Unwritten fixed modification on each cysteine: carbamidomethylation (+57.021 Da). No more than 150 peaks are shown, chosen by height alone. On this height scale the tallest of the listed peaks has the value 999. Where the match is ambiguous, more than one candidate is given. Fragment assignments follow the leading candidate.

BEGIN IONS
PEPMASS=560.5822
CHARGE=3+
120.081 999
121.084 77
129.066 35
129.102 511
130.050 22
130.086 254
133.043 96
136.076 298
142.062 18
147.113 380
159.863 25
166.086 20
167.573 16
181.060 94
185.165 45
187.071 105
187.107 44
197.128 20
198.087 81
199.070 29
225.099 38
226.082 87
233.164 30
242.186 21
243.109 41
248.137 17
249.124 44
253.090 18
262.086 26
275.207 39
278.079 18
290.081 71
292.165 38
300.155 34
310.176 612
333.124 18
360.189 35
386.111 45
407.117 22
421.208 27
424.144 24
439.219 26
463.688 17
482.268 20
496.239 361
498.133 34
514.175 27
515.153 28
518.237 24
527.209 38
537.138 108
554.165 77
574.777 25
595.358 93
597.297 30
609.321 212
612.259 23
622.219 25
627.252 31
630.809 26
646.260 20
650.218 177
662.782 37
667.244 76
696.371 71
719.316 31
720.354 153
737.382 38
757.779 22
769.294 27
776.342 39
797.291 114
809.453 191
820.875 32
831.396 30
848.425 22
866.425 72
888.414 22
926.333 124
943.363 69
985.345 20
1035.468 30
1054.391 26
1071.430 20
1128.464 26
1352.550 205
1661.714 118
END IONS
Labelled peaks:
147.113: y1 +K
310.176: y2 +Y
439.219: y3 +E
496.239: y4 +G
609.321: y5 +L
737.382: y6 +Q
888.414: y7 +E(+21.98)
1035.468: y8 +F
518.237: y8 2+
574.777: y9 2+ +L
719.316: y11 2+ +CE
776.342: y12 2+ +N
243.109: b2 +QN
943.363: b7
1071.430: b8 +Q
129.102: y1-H2O
130.086: y1-NH3
292.165: y2-H2O
421.208: y3-H2O
720.354: y6-NH3
360.189: y6-H2O 2+
225.099: b2-H2O
226.082: b2-NH3
386.111: b3-NH3
514.175: b4-H2O
515.153: b4-NH3
627.252: b5-H2O
926.333: b7-NH3
1054.391: b8-NH3
1352.550: b11-H2O
187.071: int. GE
262.086: int. CE-CO
290.081: int. CE
300.155: int. LGE
120.081: Imm-F
133.043: Imm-C(cam)
136.076: Imm-Y
121.084: Imm-F M+1
Suggested sequence: QNCELFEQLGEYK + a sodium ion in place of a proton (+21.982 Da) (site open) - 90%
Source protein: Albumin (ALB, P02768) | Protein positions: 414-426 | Taxon: Homo sapiens

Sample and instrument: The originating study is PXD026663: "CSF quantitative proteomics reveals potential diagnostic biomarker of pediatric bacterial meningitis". The sample under study is from Homo sapiens. Protein digestion was performed with trypsin. Instrument | Q Exactive. The peak lists were processed by MaxQuant, which moves fragments of known charge to their 1+ m/z.